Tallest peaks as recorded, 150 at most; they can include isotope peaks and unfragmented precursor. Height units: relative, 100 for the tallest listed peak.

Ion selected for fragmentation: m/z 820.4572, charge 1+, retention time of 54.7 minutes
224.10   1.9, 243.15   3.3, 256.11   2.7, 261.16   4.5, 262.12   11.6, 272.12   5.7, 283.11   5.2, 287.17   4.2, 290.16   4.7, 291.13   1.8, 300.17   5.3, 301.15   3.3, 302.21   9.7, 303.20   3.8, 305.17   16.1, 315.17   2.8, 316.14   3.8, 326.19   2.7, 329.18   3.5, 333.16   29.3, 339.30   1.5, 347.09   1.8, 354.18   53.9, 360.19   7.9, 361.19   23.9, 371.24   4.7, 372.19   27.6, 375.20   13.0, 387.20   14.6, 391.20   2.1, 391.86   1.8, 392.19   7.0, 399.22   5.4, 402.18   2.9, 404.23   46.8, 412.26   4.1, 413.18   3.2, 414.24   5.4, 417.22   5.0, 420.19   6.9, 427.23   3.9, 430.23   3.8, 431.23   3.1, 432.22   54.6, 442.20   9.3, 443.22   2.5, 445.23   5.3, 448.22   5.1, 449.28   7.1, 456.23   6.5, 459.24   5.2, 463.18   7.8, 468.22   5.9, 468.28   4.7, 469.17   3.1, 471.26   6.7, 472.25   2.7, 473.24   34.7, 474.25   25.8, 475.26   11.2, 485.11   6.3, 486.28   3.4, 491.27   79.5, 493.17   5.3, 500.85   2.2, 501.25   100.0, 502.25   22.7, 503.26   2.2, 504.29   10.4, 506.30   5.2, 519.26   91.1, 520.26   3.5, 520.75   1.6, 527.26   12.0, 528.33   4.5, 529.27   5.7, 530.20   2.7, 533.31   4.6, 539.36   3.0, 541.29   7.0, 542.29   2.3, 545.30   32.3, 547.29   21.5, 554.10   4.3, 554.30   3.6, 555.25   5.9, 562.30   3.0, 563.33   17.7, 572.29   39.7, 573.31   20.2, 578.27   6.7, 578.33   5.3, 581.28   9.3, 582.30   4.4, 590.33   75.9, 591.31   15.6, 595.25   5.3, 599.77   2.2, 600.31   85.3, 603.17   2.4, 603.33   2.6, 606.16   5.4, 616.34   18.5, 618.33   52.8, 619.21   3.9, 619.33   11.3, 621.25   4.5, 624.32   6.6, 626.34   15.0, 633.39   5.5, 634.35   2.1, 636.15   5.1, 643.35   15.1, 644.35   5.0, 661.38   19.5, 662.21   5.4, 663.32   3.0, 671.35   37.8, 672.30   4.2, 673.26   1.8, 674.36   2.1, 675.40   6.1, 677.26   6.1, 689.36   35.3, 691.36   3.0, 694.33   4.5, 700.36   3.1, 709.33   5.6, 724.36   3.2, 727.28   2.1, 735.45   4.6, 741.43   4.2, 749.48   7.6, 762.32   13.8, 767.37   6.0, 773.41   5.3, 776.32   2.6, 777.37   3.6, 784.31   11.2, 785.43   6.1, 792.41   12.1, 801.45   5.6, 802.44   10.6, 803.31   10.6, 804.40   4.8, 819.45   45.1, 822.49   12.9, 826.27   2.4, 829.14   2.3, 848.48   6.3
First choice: SVAGGFVAL
Confidence: leaning
Alternative assignments: DQKFVAI [doubtful]
Measured neutral mass: 819.450 Da
Annotated peaks, taking the likeliest candidate:
262.12: internal GGF
287.17: a4
302.21: y3
315.17: b4
333.16: internal AGGF
354.18: b5-H2O
361.19: internal GGFV
372.19: b5
375.20: internal GFVA
449.28: y4
491.27: a6
501.25: b6-H2O
502.25: b6-H2O isotope
503.26: b6-H2O 2nd isotope
506.30: y5
519.26: b6
520.26: b6 isotope
563.33: y6
590.33: a7
600.31: b7-H2O
618.33: b7
619.33: b7 isotope
634.35: y7
661.38: a8
671.35: b8-H2O
689.36: b8
802.44: precursor-H2O

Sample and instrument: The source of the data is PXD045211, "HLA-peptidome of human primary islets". Sample origin: Homo sapiens. The study asks how interferon-alpha changes the HLA class I peptide repertoire presented by pancreatic beta cells, relevant to type 1 diabetes. This dataset holds the validation arm: HLA-I-bound peptides eluted from untreated primary human islet preparations from two non-diabetic donors, each injected twice. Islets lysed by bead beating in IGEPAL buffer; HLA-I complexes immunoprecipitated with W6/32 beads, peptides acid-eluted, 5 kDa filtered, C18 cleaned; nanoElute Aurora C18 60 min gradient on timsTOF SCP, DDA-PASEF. Sample details: material: pancreatic islets; clinical group: non-diabetic donor; treatment: none (untreated); extract: HLA class I-bound peptides (W6/32 immunoprecipitation). Which protease was used? None; the peptides were measured undigested. Note that the instrument was timsTOF SCP.